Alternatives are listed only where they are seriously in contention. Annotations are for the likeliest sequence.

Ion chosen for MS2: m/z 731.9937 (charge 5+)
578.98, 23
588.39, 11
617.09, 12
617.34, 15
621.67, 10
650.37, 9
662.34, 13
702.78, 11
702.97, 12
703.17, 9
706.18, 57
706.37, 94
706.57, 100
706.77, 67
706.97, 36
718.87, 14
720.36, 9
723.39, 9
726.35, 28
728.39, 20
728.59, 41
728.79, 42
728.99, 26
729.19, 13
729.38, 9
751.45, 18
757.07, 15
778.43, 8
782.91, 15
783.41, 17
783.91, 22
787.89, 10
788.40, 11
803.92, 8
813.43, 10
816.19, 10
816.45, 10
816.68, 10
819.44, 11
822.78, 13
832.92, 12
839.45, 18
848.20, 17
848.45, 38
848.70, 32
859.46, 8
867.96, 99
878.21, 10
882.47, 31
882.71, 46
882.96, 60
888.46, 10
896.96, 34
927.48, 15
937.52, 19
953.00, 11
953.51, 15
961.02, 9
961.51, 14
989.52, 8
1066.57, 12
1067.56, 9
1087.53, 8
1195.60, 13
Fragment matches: 706.57 y30^5+ M+2, 867.96 y15^2+, 706.37 y30^5+ M+1, 706.77 y30^5+ M+3, 706.18 y30^5+, 728.79 p-NH3^5+ M+2, 728.59 p-NH3^5+ M+1, 896.96 b15^2+, 728.99 p-NH3^5+ M+3, 578.98 y15^3+, 783.91 y13^2+, 728.39 p-NH3^5+, 937.52 y7, 751.45 y6, 839.45 b14^2+, 783.41 b13^2+ M+1, 782.91 b13^2+, 718.87 b12^2+, 961.51 b16^2+ M+1, 662.34 b11^2+, 1195.60 y9, 1066.57 y8, 819.44 y14^2+, 588.39 y5, 816.45 y21^3+, 888.46 b15-NH3^2+, 621.67 y16^3+, 961.02 b16^2+, 989.52 y17^2+, 859.46 y22^3+
Putative peptide: KHELLNSTREDLQLDKPASGVKEEWYARITK as its M+1 isotope, good, 90%
Modified residues: none
Elemental formula: C161H260N46O51
Calculated mass: 3653.9166 Da
Source protein: General transcription factor II-I (GTF2I, P78347)
Protein positions: 435-465
Species: Homo sapiens
Observed mass: 3654.932 Da (M+1 peak)

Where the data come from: The sample was taken from Homo sapiens. Experimental condition: strain: U2OS; treatment: hydroxyurea; time: 24 h; extract: His10-SUMO-2 conjugate purification (denaturing). Digestion enzyme: trypsin. Fragmentation method: HCD.